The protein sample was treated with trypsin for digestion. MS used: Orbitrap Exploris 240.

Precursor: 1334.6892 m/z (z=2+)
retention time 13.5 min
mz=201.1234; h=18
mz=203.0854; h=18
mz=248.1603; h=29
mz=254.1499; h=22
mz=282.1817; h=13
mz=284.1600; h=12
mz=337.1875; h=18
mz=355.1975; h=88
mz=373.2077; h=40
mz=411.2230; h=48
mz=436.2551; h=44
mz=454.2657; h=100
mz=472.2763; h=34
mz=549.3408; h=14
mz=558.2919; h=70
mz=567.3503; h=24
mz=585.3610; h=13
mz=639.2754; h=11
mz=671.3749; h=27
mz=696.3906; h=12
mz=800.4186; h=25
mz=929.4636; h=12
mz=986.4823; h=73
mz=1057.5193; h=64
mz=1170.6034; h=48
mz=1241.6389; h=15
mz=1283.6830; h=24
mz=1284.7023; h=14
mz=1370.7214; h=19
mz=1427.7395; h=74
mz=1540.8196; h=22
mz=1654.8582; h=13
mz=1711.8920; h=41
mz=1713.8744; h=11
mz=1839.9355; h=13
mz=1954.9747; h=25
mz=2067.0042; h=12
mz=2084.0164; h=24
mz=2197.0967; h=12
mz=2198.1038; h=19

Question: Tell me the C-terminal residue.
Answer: K (lysine).

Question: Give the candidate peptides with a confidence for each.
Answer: ATVTVIEDQGNLGSLLAGEEIFYTK (0.99)

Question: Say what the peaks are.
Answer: internal TV at 201.1234, y2 at 248.1603, b3-H2O at 254.1499, b4-H2O at 355.1975, b4 at 373.2077, y3 at 411.2230, b5-H2O at 454.2657, b5 at 472.2763, y4 at 558.2919, b6-H2O at 567.3503, b6 at 585.3610, y5 at 671.3749, b7-H2O at 696.3906, y6 at 800.4186, y7 at 929.4636, y8 at 986.4823, y9 at 1057.5193, y10 at 1170.6034, b12 at 1241.6389, y11 at 1283.6830, y12 at 1370.7214, y13 at 1427.7395, y14 at 1540.8196, y15 at 1654.8582, y16 at 1711.8920, y17 at 1839.9355, y18 at 1954.9747, y19-NH3 at 2067.0042, y19 at 2084.0164, y20 at 2197.0967, y20 iso1 at 2198.1038

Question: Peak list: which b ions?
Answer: b4, b5, b6 and b12.

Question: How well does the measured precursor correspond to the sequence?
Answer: The error is -0.2 ppm, given a calculated m/z of 1334.6894.

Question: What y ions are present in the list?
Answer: y2, y3, y4, y5, y6, y7, y8, y9, y10, y11, y12, y13, y14, y15, y16, y17, y18, y19 and y20.

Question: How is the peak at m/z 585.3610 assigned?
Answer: m/z 585.3610 is due to b6, that is, the first 6 residues (ATVTVI), charge 1+.